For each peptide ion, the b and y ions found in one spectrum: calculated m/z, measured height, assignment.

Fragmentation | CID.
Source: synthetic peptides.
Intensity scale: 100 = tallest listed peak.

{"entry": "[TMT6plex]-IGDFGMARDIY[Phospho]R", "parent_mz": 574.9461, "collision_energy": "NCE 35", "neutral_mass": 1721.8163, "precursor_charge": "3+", "mz": [175.119, 343.254, 400.276, 401.684, 418.149, 437.203, 502.723, 515.303, 531.233, 539.289, 596.803, 604.768, 646.260, 653.345, 662.371, 690.792, 719.393, 774.860, 850.433, 921.470], "intensity": [2, 3, 1, 2, 3, 2, 2, 58, 13, 7, 20, 100, 9, 7, 3, 6, 11, 11, 5, 2], "annotation": ["y1", "b1", "b2", "y5++", "y2", "y6++", "y7++", "b3", "y3", "b8++", "b9++", "y9++", "y4", "b10++", "b4", "y11++", "b5", "b11++", "b6", "b7"]}

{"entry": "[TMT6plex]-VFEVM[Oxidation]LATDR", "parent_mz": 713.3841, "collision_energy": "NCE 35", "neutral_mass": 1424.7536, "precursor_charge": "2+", "mz": [290.146, 329.239, 391.194, 462.231, 475.734, 476.307, 549.268, 575.315, 605.350, 722.350, 821.419, 851.453, 950.461, 964.538, 1035.575, 1097.530, 1136.622, 1251.649], "intensity": [4, 70, 7, 12, 4, 30, 1, 23, 100, 7, 44, 31, 20, 24, 31, 80, 6, 71], "annotation": ["y2", "b1", "y3", "y4", "y8++", "b2", "y9++", "y5", "b3", "y6", "y7", "b5", "y8", "b6", "b7", "y9", "b8", "b9"]}

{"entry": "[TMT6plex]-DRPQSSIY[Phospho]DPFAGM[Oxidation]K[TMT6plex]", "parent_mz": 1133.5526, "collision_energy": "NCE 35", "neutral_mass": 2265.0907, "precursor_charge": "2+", "mz": [345.197, 376.276, 501.298, 580.333, 651.370, 726.410, 727.335, 734.837, 798.438, 808.371, 813.442, 843.890, 872.401, 895.491, 900.474, 945.918, 961.458, 1010.518, 1013.558, 1253.547, 1256.587, 1366.632, 1371.614, 1453.664, 1540.696, 1615.735, 1686.773, 1743.794, 1765.807, 1890.829, 1921.908], "intensity": [4, 8, 7, 3, 3, 4, 2, 1, 2, 1, 7, 1, 3, 100, 3, 4, 18, 8, 3, 1, 6, 1, 97, 2, 2, 2, 4, 1, 3, 3, 3], "annotation": ["b1", "y1", "b2", "y3", "y4", "b4", "y10++", "b10++", "y5", "b11++", "b5", "b12++", "b13++", "y6", "b6", "b14++", "y14++", "y7", "b7", "y8", "b8", "y9", "b9", "y10", "y11", "b11", "b12", "b13", "y13", "b14", "y14"]}

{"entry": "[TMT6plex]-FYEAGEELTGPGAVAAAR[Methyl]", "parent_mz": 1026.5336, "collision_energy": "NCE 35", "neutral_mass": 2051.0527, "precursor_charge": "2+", "mz": [331.209, 377.239, 402.246, 501.314, 540.302, 572.352, 629.373, 669.345, 726.426, 740.382, 783.447, 797.403, 838.418, 884.495, 926.446, 997.579, 1055.488, 1126.621, 1168.572, 1255.664, 1269.620, 1312.686, 1326.641, 1383.723, 1423.694, 1480.716, 1512.765, 1551.753, 1650.821, 1675.829, 1721.858, 1792.896, 1863.933], "intensity": [2, 29, 7, 6, 36, 5, 3, 99, 42, 57, 89, 30, 1, 82, 81, 70, 100, 66, 82, 22, 63, 83, 37, 96, 1, 5, 37, 12, 12, 42, 8, 6, 11], "annotation": ["y3", "b1", "y4", "y5", "b2", "y6", "y7", "b3", "y8", "b4", "y9", "b5", "y17++", "y10", "b6", "y11", "b7", "y12", "b8", "y13", "b9", "y14", "b10", "y15", "b11", "b12", "y16", "b13", "b14", "y17", "b15", "b16", "b17"]}

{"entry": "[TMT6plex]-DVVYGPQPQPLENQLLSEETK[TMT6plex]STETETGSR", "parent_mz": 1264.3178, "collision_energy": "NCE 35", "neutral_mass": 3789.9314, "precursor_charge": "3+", "mz": [420.220, 444.266, 543.334, 549.263, 650.310, 706.397, 713.373, 763.419, 777.894, 779.353, 842.415, 860.472, 880.401, 885.931, 942.473, 967.433, 988.530, 999.015, 1063.045, 1085.583, 1120.066, 1184.588, 1213.641, 1241.130, 1289.656, 1324.691, 1353.685, 1402.212, 1412.760, 1423.778, 1425.738, 1456.276, 1466.241, 1506.800, 1514.767, 1543.278, 1552.821, 1554.781, 1571.321, 1621.845, 1624.810, 1666.864, 1674.344, 1683.823, 1686.367, 1723.878, 1736.890, 1765.401, 1770.855, 1794.922, 1808.917, 1883.940, 1908.006, 1997.024], "intensity": [6, 15, 26, 1, 11, 39, 10, 23, 5, 3, 2, 4, 6, 9, 9, 13, 30, 9, 4, 7, 22, 15, 39, 8, 46, 6, 2, 100, 9, 6, 10, 3, 4, 12, 71, 50, 7, 7, 6, 3, 85, 7, 32, 2, 18, 28, 4, 1, 18, 7, 16, 9, 4, 5], "annotation": ["y4", "b2", "b3", "y5", "y6", "b4", "y11++", "b5", "y12++", "y7", "y13++", "b6", "y8", "y14++", "y15++", "y9", "b7", "y16++", "y17++", "b8", "y18++", "y19++", "b9", "y20++", "y21++", "y10", "y22++", "y23++", "b21++", "b11", "y11", "b22++", "y24++", "b23++", "y25++", "y26++", "b12", "y12", "b24++", "b25++", "y27++", "b13", "y28++", "y13", "b26++", "y29++", "b27++", "b28++", "y14", "b14", "b29++", "y15", "b15", "y16"]}

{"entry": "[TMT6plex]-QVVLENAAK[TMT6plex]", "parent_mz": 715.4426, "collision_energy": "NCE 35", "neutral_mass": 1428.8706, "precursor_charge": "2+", "mz": [358.229, 376.276, 447.313, 457.297, 518.350, 556.366, 632.393, 669.450, 761.435, 798.492, 874.520, 912.535, 973.588, 983.572, 1054.609, 1072.656], "intensity": [86, 62, 43, 87, 39, 100, 83, 62, 65, 71, 98, 27, 93, 36, 35, 76], "annotation": ["b1", "y1", "y2", "b2", "y3", "b3", "y4", "b4", "y5", "b5", "y6", "b6", "y7", "b7", "b8", "y8"]}

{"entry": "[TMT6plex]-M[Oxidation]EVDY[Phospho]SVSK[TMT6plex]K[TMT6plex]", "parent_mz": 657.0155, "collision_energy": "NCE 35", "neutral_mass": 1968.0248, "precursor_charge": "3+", "mz": [367.270, 376.276, 377.206, 410.786, 460.321, 503.837, 506.248, 605.317, 625.352, 682.865, 720.344, 732.399, 733.534, 797.385, 820.566, 1050.405, 1149.474], "intensity": [7, 14, 6, 15, 5, 5, 6, 14, 100, 6, 18, 22, 5, 9, 4, 1, 2], "annotation": ["y2++", "y1", "b1", "y3++", "y4++", "y5++", "b2", "b3", "y6++", "y7++", "b4", "y8++", "y2", "b9++", "y3", "b6", "b7"]}

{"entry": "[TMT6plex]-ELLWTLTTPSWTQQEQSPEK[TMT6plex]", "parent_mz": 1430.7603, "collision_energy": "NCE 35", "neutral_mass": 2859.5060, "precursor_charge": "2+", "mz": [472.297, 585.381, 602.371, 689.403, 771.460, 817.462, 872.508, 946.504, 985.592, 1074.563, 1086.640, 1187.687, 1202.621, 1303.669, 1371.772, 1489.748, 1557.851, 1576.781, 1658.899, 1673.833, 1774.881, 1786.958, 1875.929, 1915.016, 1989.013], "intensity": [10, 24, 16, 10, 21, 5, 26, 6, 25, 5, 19, 11, 4, 13, 2, 6, 1, 4, 2, 100, 20, 1, 19, 2, 8], "annotation": ["b2", "b3", "y3", "y4", "b4", "y5", "b5", "y6", "b6", "y7", "b7", "b8", "y8", "y9", "b10", "y10", "b11", "y11", "b12", "y12", "y13", "b13", "y14", "b14", "y15"]}

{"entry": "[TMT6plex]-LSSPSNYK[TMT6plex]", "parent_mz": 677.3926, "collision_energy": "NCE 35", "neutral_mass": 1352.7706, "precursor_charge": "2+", "mz": [343.254, 376.276, 419.237, 430.286, 462.753, 506.269, 517.318, 539.339, 614.371, 653.382, 701.403, 740.414, 815.446, 837.467, 924.499, 978.509, 1011.531], "intensity": [37, 22, 3, 33, 1, 1, 53, 31, 2, 15, 5, 9, 16, 100, 41, 18, 99], "annotation": ["b1", "y1", "y5++", "b2", "y6++", "y7++", "b3", "y2", "b4", "y3", "b5", "y4", "b6", "y5", "y6", "b7", "y7"]}

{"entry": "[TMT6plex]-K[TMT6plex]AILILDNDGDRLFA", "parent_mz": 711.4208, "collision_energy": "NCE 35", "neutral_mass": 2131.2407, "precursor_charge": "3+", "mz": [237.123, 294.218, 329.736, 350.207, 386.278, 442.820, 499.362, 506.309, 555.904, 568.273, 587.428, 613.418, 621.336, 624.815, 658.465, 670.439, 678.357, 681.357, 727.953, 756.464, 771.549, 793.384, 813.977, 884.633, 892.028, 907.427, 948.570, 997.717, 1022.454, 1110.802, 1135.538, 1225.828, 1248.622, 1361.706, 1474.790, 1545.827], "intensity": [3, 9, 31, 3, 65, 100, 91, 24, 32, 2, 6, 86, 4, 1, 6, 16, 76, 88, 71, 4, 9, 8, 31, 14, 37, 50, 21, 10, 39, 2, 32, 2, 14, 13, 1, 2], "annotation": ["y2", "b1++", "b2++", "y3", "b3++", "b4++", "b5++", "y4", "b6++", "y10++", "b1", "b7++", "y5", "y11++", "b2", "b8++", "y6", "y12++", "b9++", "b10++", "b3", "y7", "b11++", "b4", "b12++", "y8", "b13++", "b5", "y9", "b6", "y10", "b7", "y11", "y12", "y13", "y14"]}

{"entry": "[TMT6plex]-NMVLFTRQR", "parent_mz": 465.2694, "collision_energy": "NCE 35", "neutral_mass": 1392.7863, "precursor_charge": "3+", "mz": [175.119, 230.143, 280.667, 303.178, 344.213, 354.201, 410.743, 475.254, 525.797, 546.315, 560.326, 574.322, 610.345, 687.406, 707.395, 820.479, 834.474, 935.522], "intensity": [20, 9, 5, 18, 39, 14, 11, 79, 14, 43, 11, 100, 36, 57, 9, 4, 9, 2], "annotation": ["y1", "y3++", "y4++", "y2", "b1", "y5++", "y6++", "b2", "y8++", "b7++", "y4", "b3", "b8++", "b4", "y5", "y6", "b5", "b6"]}

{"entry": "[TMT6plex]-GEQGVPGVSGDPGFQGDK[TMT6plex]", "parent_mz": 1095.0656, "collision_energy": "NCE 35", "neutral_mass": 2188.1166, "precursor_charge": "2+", "mz": [376.276, 416.234, 544.293, 548.324, 601.314, 676.383, 700.383, 823.451, 854.457, 953.525, 977.525, 1040.557, 1149.574, 1212.606, 1236.606, 1489.748, 1513.748, 1641.807, 1645.838, 1813.855], "intensity": [8, 3, 5, 2, 13, 2, 31, 2, 2, 7, 100, 2, 2, 73, 6, 29, 1, 1, 1, 6], "annotation": ["y1", "b2", "b3", "y3", "b4", "y4", "b5", "y5", "b7", "b8", "y7", "b9", "y9", "b11", "y10", "y13", "b14", "b15", "y15", "b17"]}

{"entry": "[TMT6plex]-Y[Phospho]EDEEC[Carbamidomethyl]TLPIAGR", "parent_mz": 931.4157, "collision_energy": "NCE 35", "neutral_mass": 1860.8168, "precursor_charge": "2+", "mz": [303.178, 313.703, 416.262, 444.242, 473.200, 508.763, 513.314, 573.285, 602.242, 626.398, 630.798, 695.319, 717.269, 727.446, 846.312, 887.477, 975.355, 1016.519, 1135.385, 1145.562, 1236.433, 1260.589, 1349.517, 1389.631, 1559.654, 1630.691, 1687.712], "intensity": [5, 3, 3, 2, 16, 2, 84, 5, 12, 15, 3, 2, 100, 14, 33, 56, 42, 18, 6, 78, 4, 14, 14, 13, 9, 4, 8], "annotation": ["y3", "y6++", "y4", "y8++", "b1", "y9++", "y5", "y10++", "b2", "y6", "y11++", "y12++", "b3", "y7", "b4", "y8", "b5", "y9", "b6", "y10", "b7", "y11", "b8", "y12", "b10", "b11", "b12"]}

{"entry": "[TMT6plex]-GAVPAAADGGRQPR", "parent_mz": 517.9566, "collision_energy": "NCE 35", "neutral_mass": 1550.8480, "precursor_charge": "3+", "mz": [175.119, 272.172, 335.691, 358.229, 393.204, 400.230, 428.723, 457.297, 499.760, 548.286, 576.820, 625.387, 640.849, 670.374, 689.375, 696.424, 767.461, 785.401, 882.488], "intensity": [1, 3, 100, 2, 17, 3, 3, 10, 1, 2, 2, 6, 2, 2, 2, 5, 6, 2, 23], "annotation": ["y1", "y2", "y6++", "b2", "y7++", "y3", "y8++", "b3", "y10++", "y11++", "b11++", "b5", "b12++", "y6", "b13++", "b6", "b7", "y7", "b8"]}